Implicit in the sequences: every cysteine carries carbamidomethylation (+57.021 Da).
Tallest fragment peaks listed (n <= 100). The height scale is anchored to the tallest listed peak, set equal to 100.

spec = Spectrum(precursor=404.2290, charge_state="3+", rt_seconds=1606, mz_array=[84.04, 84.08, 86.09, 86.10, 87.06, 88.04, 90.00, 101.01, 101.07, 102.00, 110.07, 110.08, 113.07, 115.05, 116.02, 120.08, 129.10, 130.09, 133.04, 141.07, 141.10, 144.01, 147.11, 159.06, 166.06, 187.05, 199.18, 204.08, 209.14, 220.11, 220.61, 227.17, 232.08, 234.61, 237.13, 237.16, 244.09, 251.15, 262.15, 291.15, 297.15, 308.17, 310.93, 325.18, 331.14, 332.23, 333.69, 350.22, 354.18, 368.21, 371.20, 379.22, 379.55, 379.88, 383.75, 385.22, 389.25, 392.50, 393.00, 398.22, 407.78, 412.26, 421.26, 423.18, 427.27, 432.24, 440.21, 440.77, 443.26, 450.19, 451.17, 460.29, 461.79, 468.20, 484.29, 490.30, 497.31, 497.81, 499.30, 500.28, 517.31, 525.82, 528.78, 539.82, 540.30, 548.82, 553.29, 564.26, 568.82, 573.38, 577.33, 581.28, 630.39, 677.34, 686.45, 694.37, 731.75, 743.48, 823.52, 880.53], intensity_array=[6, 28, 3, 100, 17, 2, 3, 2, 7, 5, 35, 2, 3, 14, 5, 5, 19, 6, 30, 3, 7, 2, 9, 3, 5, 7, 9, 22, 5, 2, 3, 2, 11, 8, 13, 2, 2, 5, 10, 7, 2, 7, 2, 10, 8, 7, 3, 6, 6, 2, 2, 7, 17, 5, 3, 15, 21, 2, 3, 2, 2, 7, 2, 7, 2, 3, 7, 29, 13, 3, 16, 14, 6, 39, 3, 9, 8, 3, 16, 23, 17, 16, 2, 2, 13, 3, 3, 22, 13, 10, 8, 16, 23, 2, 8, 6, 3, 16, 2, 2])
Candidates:
- CAVHLIQK(gg)K (very high)
Modified residues: a diglycine remnant of ubiquitin on K8
Chemical formula: C52H91N17O14S
Monoisotopic mass: 1209.6652 Da
Mass error: -0.0 ppm
Explained intensity: 62%
Backbone bonds with an ion: 8 of 8
Source protein: Cholesterol 25-hydroxylase (Ch25h, Q9Z0F5)
Species: Mus musculus
Neutral mass: 1209.665 Da
Fragment matches:
mz,ion
147.11,y1
389.25,y2
517.31,y3
630.39,y4
743.48,y5
880.53,y6
440.77,y6++
490.30,y7++
525.82,y8++
232.08,b2
331.14,b3
468.20,b4
234.61,b4++
581.28,b5
291.15,b5++
694.37,b6
129.10,y1-H2O
130.09,y1-NH3
499.30,y3-H2O
500.28,y3-NH3
450.19,b4-H2O
133.04,a1
204.08,a2
440.21,a4
553.29,a5
398.22,prec-H2O+++
199.18,internal LI-CO
209.14,internal VH-CO
227.17,internal LI
237.13,internal VH
251.15,internal HL
308.17,internal AVH
350.22,internal VHL
371.20,internal QK(gg)
421.26,internal AVHL
484.29,internal IQK(gg)
84.04,immonium Q-NH3
84.08,immonium K-NH3
86.10,immonium L/I
101.07,immonium Q
110.07,immonium H

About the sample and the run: Sample from Mus musculus. Sample conditions: material: macrophages; treatment: interleukin-4; extract: K-ε-GG ubiquitin remnant peptide enrichment. Digestion enzyme: trypsin. Acquired on Q Exactive with HCD.